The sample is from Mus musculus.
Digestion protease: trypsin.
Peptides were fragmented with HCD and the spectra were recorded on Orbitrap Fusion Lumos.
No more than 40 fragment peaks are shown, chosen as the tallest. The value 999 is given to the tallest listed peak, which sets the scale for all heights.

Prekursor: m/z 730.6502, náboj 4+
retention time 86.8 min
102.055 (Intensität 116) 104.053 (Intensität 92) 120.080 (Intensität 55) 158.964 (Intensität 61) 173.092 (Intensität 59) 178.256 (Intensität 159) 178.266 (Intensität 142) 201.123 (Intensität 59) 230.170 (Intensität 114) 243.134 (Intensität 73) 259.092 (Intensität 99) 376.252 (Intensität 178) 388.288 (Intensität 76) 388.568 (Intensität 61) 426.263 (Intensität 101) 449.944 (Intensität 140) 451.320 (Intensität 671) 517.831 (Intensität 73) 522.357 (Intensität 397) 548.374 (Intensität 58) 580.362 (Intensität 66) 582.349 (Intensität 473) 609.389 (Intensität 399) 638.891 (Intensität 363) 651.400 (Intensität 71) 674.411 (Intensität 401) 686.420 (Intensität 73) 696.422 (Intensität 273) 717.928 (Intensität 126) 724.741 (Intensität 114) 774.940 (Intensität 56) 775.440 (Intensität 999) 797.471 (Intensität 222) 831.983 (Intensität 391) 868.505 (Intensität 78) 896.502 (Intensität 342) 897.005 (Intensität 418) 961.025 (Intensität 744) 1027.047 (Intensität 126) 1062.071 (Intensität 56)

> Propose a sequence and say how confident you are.
[TMTpro]-APK[TMTpro]EELASDLEEMATSSAK[TMTpro] - 0.99

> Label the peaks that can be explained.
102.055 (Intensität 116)[Imm-E] 104.053 (Intensität 92)[Imm-M] 120.080 (Intensität 55)[?] 158.964 (Intensität 61)[?] 173.092 (Intensität 59)[int AT] 178.256 (Intensität 159)[?] 178.266 (Intensität 142)[?] 201.123 (Intensität 59)[?] 230.170 (Intensität 114)[?] 243.134 (Intensität 73)[int EL] 259.092 (Intensität 99)[int EE] 376.252 (Intensität 178)[b1] 388.288 (Intensität 76)[?] 388.568 (Intensität 61)[?] 426.263 (Intensität 101)[?] 449.944 (Intensität 140)[?] 451.320 (Intensität 671)[y1] 517.831 (Intensität 73)[b4²⁺] 522.357 (Intensität 397)[y2] 548.374 (Intensität 58)[?] 580.362 (Intensität 66)[?] 582.349 (Intensität 473)[b5²⁺] 609.389 (Intensität 399)[y3] 638.891 (Intensität 363)[b6²⁺] 651.400 (Intensität 71)[?] 674.411 (Intensität 401)[b7²⁺] 686.420 (Intensität 73)[?] 696.422 (Intensität 273)[y4] 717.928 (Intensität 126)[b8²⁺] 724.741 (Intensität 114)[?] 774.940 (Intensität 56)[?] 775.440 (Intensität 999)[b9²⁺] 797.471 (Intensität 222)[y5] 831.983 (Intensität 391)[b10²⁺] 868.505 (Intensität 78)[y6] 896.502 (Intensität 342)[b11²⁺] 897.005 (Intensität 418)[b11²⁺+i] 961.025 (Intensität 744)[b12²⁺] 1027.047 (Intensität 126)[?] 1062.071 (Intensität 56)[b14²⁺]

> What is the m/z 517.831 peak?
m/z 517.831 is assigned as b4²⁺, that is, the first 4 residues (APKE), charge 2+.

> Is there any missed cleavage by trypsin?
The chain stayed uncut after K3, which makes 1.

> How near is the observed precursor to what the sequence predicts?
Calculated m/z: 730.6505; error: -0.4 ppm.

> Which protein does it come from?
Nucleolar protein 56 (Nop56, Q9D6Z1), residues 506 to 524.